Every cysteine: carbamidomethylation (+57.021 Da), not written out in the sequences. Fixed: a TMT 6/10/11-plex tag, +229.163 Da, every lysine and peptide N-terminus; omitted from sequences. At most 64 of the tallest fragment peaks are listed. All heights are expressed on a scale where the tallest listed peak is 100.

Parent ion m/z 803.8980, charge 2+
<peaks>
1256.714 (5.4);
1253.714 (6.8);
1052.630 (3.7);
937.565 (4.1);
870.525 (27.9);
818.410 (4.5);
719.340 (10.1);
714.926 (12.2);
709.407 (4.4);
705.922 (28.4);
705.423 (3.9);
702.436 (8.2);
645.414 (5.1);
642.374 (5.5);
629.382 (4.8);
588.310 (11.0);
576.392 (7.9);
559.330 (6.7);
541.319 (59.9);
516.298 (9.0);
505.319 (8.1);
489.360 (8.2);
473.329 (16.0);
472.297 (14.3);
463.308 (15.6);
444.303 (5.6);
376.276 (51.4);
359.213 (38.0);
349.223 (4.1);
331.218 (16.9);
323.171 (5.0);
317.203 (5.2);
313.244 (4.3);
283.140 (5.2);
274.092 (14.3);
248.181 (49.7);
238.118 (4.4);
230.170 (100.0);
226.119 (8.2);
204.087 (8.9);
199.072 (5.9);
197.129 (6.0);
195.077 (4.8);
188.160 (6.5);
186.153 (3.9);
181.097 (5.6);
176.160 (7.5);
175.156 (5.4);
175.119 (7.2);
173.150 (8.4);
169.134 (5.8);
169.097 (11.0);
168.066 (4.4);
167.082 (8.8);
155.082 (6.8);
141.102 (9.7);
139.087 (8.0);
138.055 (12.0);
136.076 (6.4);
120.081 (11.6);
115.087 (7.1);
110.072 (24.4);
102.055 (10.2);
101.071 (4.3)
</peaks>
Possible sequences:
#1 ELS[Phospho]PAGS[Phospho]ISK: 99%
Mods: phosphorylation on S3 and phosphorylation on S7
Formula: C58[13C]8H115N13[15N]2O26P2
Theoretical neutral mass: 1605.7822 Da
Precursor mass error: -0.5 ppm
Bond coverage: 5 of 9
Protein match: Poly(A)-specific ribonuclease PARN (PARN, O95453)
Location: 617-626
Protein's organism: Homo sapiens
Observed mass: 1605.781 Da
Peak identities: y1 (376.28) | y2 (463.31) | y3 (576.39) | b1 (359.21) | b2 (472.30) | y4-H3PO4 (645.41) | y5-H3PO4 (702.44) | y7-H3PO4 (870.53) | b3-H3PO4 (541.32) | b5-H3PO4 (709.41) | a1 (331.22) | a2 (444.30) | internal PAG (226.12) | imm. E (102.06) | tag ion (230.17)

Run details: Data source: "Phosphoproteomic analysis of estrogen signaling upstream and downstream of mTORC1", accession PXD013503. Sample: Homo sapiens. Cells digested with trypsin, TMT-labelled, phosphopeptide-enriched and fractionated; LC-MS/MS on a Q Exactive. Sample details: strain: MCF-7; material: cells; mixed conditions: estrogen; estrogen plus rapamycin. Note that the instrument was Q Exactive.